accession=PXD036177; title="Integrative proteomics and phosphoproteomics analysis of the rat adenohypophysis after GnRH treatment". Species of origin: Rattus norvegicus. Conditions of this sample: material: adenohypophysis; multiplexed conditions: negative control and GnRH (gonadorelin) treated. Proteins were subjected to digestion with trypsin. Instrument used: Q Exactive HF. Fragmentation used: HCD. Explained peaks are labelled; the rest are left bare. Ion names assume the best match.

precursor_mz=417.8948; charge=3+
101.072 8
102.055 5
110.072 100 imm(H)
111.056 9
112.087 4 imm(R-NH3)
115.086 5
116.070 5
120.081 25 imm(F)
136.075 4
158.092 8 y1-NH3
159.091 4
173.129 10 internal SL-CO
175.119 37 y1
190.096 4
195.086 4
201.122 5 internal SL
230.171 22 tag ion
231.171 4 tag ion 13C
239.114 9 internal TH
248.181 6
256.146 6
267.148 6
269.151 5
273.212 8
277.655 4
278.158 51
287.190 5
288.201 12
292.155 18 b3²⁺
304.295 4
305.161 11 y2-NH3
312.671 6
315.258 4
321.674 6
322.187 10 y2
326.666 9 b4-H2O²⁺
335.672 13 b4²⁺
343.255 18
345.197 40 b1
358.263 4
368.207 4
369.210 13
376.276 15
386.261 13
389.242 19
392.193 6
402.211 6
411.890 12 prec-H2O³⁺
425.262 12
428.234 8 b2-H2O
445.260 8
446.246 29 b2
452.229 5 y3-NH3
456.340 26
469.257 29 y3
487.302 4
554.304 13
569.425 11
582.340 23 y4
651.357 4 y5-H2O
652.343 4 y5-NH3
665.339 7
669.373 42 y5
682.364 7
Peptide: (+229.16)-DTHSLFFR [high]
PTMs: a TMT 6/10/11-plex tag on the N-terminus
Molecular formula: C55[13C]4H87N14[15N]O15
Monoisotopic mass: 1250.6611 Da
Mass error: +1.2 ppm
Matched intensity: 58%
Cleavages seen: 7 of 7
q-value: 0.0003
Order taken from the database: none
Likely co-fragmented peptide: (+229.16)-ILLQEHIR (3+, m/z 417.60): 288.201 [y2], 425.262 [y3], 456.340 [b2], 554.304 [y4], 569.425 [b3], 682.364 [y5]